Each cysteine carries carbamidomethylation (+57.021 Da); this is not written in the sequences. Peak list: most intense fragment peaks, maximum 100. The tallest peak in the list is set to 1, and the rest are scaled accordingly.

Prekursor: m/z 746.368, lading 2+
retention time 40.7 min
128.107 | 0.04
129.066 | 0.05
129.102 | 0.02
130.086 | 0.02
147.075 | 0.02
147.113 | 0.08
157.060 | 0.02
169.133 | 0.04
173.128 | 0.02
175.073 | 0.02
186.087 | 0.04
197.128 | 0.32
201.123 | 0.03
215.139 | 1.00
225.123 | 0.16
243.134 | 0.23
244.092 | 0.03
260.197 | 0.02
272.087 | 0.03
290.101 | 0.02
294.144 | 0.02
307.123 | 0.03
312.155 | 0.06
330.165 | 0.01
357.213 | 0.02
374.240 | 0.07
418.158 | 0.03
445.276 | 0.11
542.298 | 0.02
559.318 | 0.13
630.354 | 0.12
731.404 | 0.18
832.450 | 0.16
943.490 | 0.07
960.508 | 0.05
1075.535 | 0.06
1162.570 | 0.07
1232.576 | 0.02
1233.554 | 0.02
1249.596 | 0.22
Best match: [Acetyl]-SISSDQTTANANIK
Confidence in the match: moderate, 75%
Other possibilities: something else, very low, 25%
Measured neutral mass: 1490.721 Da
Interpreted peaks: 147.11 y1, 260.20 y2, 374.24 y3, 445.28 y4, 559.32 y5, 630.35 y6, 731.40 y7, 832.45 y8, 960.51 y9, 1075.54 y10, 1162.57 y11, 1249.60 y12, 243.13 b2, 330.17 b3, 129.10 y1-H2O, 130.09 y1-NH3, 357.21 y3-NH3, 542.30 y5-NH3, 943.49 y9-NH3, 1232.58 y12-NH3, 225.12 b2-H2O, 312.16 b3-H2O, 215.14 a2, 147.08 internal SS-CO, 157.06 internal SS-H2O, 173.13 internal IS-CO, 175.07 internal SS, 186.09 internal AN, 201.12 internal IS, 244.09 internal DQ, 418.16 internal SSDQ

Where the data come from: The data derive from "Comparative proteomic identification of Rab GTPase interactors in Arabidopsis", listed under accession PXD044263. The biological source of the sample is Arabidopsis thaliana. Sample details: strain: Col-0; material: roots; treatment: naphthyl acetic acid; dose: 5 µM; time: 3 days after treatment (17 days growth); medium: 0.3x Murashige and Skoog, 1% sucrose, liquid; extract: anti-GFP co-immunoprecipitation of crosslinked microsomes. The peptides result from digestion with trypsin. Source instrument: Q Exactive.